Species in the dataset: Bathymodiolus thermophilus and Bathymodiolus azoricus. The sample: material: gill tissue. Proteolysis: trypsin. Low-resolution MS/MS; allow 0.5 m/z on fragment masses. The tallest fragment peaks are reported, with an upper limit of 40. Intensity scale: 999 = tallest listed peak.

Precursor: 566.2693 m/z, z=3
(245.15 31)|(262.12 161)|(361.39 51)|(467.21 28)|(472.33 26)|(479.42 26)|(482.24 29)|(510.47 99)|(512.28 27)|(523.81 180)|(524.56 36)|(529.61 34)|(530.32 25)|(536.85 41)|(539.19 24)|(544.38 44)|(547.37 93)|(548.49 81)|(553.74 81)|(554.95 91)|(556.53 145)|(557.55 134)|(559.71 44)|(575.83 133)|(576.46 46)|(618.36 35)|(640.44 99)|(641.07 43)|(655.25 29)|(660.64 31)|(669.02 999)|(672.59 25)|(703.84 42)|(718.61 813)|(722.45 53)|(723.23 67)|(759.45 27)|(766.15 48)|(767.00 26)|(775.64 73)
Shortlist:
1. FNVGEMSNDEALSKR - 99%
Chemical formula: C70H113N21O26S
Monoisotopic mass: 1695.7886 Da
Backbone bonds with an ion: 6 of 14
Measured neutral mass: 1695.786 Da
Residues whose order the peaks leave open: S7-R15
Peaks accounted for:
| m/z | ion |
|---|---|
| 262.12 | b2 |
| 361.39 | b3 |
| 510.47 | y9(2+) |
| 530.32 | b5-17 |
| 547.37 | b5 |
| 556.53 | y5-18 |
| 575.83 | y10(2+) |
| 640.44 | y11(2+) |
| 669.02 | y12(2+) |
| 718.61 | y13(2+) |
| 775.64 | y14(2+) |